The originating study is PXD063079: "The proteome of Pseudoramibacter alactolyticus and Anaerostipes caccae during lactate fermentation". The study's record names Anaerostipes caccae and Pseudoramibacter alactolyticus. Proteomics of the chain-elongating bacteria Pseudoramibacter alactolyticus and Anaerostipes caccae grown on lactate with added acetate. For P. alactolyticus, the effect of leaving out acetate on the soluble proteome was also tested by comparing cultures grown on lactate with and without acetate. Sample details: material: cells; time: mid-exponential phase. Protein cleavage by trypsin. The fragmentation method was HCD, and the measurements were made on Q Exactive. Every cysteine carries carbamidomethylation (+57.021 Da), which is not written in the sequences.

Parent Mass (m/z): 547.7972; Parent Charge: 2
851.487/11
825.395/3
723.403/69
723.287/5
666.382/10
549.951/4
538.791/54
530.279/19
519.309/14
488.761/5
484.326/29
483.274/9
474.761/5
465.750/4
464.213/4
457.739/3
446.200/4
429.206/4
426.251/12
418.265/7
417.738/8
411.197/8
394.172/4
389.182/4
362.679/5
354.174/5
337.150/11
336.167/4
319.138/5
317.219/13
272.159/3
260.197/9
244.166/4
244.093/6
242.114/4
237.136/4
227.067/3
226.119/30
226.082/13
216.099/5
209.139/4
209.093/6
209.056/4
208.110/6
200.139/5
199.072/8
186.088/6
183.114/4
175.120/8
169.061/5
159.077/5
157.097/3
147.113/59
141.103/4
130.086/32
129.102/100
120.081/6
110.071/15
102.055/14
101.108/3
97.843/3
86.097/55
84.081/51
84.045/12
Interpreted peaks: 147.11 -> y1 +K; 260.20 -> y2 +I; 317.22 -> y3 +G; 418.27 -> y4 +T; 519.31 -> y5 +T; 666.38 -> y6 +F; 723.40 -> y7 +G; 426.25 -> y8^2 +K; 483.27 -> y9^2 +N; 244.09 -> b2 +EN; 429.21 -> b4 +KG; 129.10 -> y1-H2O; 130.09 -> y1-NH3; 417.74 -> y8-NH3^2; 474.76 -> y9-NH3^2; 226.08 -> b2-H2O; 227.07 -> b2-NH3; 354.17 -> b3-H2O; 411.20 -> b4-H2O; 102.06 -> a1; 216.10 -> a2; 538.79 -> precursor-H2O^2; 159.08 -> int(TG); 272.16 -> int(TGI); 84.05 -> Imm-E-H2O; 84.08 -> Imm-K-NH3; 86.10 -> Imm-L/I; 101.11 -> Imm-K; 120.08 -> Imm-F
Plausible peptides:
1. ENKGFTTGIK | 99%
Calculated mass: 1093.5768 Da
Precursor mass error: +2.8 ppm
Share of listed intensity explained: 71%
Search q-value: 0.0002
Protein: ABC transporter, substrate-binding protein, family 3 (ANACAC_02902, B0MHE0)
Protein positions: 212-221
Protein's organism: Anaerostipes caccae
Neutral mass: 1093.580 Da